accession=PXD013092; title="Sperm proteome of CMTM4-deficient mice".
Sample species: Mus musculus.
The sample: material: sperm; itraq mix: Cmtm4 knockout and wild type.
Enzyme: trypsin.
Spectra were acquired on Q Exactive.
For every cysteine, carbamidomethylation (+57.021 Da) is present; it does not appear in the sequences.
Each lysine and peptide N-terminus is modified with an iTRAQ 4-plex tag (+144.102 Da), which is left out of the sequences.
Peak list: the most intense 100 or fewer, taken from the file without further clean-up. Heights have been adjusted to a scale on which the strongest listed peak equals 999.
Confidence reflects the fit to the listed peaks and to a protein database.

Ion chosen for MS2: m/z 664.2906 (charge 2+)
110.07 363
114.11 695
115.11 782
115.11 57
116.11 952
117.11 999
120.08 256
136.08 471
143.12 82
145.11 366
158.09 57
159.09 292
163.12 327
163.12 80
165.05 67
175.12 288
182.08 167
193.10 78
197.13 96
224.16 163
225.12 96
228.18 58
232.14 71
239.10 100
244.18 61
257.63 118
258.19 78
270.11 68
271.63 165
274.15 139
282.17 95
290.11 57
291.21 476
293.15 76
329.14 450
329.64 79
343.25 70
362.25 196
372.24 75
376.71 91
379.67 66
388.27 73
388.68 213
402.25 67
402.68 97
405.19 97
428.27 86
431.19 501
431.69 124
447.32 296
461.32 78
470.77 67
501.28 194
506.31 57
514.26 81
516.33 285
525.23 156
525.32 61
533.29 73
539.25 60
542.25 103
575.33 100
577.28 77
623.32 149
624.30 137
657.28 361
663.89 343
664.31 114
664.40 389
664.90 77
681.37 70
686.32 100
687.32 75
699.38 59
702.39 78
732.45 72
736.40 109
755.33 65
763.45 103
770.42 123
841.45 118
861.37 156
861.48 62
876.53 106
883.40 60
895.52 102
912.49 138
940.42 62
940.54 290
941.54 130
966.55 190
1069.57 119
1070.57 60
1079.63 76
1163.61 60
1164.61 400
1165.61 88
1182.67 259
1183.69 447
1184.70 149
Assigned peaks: 182.08: y1 | 239.10: y2 | 274.15: b1 | 405.19: b2 | 542.25: b3 | 657.28: b4 | 402.68: b5²⁺ | 861.37: b6 | 431.19: b6²⁺ | 514.26: a3 | 110.07: imm(H) | 120.08: imm(F) | 136.08: imm(Y) | 145.11: whole tag | 114.11: reporter ion | 115.11: reporter ion | 115.11: reporter ion | 116.11: reporter ion | 117.11: reporter ion | 431.69: b6²⁺+i
Proposed peptide: EMHDFGLDGY, 99%
Mods: only the fixed ones
Formula: C56[13C]3H82N13[15N]O19S
Error: -0.4 ppm
Matched intensity: 39%
Bonds covered: 8 of 9
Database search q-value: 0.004
Species: Mus musculus
Precursor neutral mass: 1326.567 Da
Order not shown by the fragments: L7-D8